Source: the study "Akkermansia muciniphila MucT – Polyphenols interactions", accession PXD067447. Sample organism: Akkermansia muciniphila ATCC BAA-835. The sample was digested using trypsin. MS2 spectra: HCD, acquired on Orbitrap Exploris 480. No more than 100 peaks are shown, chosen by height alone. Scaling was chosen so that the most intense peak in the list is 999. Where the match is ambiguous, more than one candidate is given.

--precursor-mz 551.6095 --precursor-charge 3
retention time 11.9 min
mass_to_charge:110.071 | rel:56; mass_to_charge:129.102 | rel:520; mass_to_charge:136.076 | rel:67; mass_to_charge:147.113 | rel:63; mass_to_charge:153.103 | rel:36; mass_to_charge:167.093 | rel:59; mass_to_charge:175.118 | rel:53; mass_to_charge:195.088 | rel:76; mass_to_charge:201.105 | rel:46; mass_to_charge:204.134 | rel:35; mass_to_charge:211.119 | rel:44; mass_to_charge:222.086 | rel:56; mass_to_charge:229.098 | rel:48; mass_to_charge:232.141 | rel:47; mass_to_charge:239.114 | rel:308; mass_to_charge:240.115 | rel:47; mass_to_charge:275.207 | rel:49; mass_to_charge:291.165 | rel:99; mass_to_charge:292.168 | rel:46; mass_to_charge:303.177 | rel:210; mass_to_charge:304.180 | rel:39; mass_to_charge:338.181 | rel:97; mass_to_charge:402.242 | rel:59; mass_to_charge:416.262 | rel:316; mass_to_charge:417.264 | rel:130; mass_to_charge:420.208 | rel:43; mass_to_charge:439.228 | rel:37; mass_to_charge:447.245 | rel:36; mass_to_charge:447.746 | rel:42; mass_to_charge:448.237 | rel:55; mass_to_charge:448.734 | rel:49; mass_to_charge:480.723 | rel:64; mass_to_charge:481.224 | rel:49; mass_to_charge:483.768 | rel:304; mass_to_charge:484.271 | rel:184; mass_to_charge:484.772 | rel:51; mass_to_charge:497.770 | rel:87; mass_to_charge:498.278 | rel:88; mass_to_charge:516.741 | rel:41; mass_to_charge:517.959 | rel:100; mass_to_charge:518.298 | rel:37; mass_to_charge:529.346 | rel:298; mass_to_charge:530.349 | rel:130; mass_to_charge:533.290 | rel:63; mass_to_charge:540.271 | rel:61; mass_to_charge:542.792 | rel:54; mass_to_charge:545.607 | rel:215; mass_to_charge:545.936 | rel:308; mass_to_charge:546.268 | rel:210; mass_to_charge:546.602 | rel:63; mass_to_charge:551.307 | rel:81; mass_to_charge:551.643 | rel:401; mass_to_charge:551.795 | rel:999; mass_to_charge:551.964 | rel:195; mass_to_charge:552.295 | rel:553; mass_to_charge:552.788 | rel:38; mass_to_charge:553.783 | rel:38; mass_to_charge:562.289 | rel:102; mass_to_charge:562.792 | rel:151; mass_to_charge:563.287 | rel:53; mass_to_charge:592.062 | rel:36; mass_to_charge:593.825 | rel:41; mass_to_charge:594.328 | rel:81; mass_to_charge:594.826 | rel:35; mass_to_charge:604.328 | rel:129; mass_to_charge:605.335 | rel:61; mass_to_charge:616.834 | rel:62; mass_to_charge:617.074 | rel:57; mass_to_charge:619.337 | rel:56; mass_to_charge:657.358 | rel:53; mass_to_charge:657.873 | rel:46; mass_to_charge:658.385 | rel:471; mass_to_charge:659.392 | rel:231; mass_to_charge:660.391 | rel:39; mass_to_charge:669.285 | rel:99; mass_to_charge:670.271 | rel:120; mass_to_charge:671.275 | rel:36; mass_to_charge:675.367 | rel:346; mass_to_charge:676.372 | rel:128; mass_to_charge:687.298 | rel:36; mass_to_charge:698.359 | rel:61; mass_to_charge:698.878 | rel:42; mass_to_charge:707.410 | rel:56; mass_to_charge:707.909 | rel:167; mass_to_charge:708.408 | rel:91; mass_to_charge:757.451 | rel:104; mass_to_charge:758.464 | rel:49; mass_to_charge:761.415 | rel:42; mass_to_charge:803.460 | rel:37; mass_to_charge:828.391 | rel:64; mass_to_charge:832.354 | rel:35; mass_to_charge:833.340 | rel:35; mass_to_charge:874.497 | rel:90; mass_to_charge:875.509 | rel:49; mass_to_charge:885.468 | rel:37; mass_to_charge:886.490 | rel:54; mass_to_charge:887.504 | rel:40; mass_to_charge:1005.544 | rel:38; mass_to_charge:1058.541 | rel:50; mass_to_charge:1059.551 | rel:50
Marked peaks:
147.113,y1 +K
204.134,y2 +G
291.165,y3 +S
420.208,y4 +E
533.290,y5 +L
604.328,y6 +A
675.367,y7 +A
803.460,y8 +K
483.768,y9^2 +Y
698.359,y13^2
687.298,b6
129.102,y1-H2O
657.358,y7-H2O
669.285,b6-H2O
670.271,b6-NH3
832.354,b7-H2O
833.340,b7-NH3
480.723,b8-H2O^2
516.741,b9-NH3^2
545.607,prec-H2O^3
545.936,prec-NH3^3
136.076,Y immonium
292.168,y3+i
481.224,b8-H2O^2+i
484.271,y9^2+i
484.772,y9^2+2i
546.268,prec-NH3^3+i
546.602,prec-NH3^3+2i
605.335,y6+i
671.275,b6-NH3+i
676.372,y7+i
Sequence: QEKEGDYKAALESGK
Conf.: 99%
Molecular formula: C70H113N19O27; Monoisotopic mass: 1651.8053 Da; Mass error: +0.8 ppm; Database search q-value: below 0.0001; Protein: DUF4398 domain-containing protein (Amuc_1904, B2UNK2); Location: 41-55; Organism: Akkermansia muciniphila; Measured neutral mass: 1651.807 Da; Order not shown by the fragments: Q1-E2, K3-D6
Another precursor seems to contribute: THVKKGDEVEIIAGR, charge 3, m/z 551.31; its peaks: y1 175.118, y2 232.141, b2 239.114, y3 303.177, b3 338.181, y4 416.262, y5 529.346, y6 658.385, y7 757.451, y10 1058.541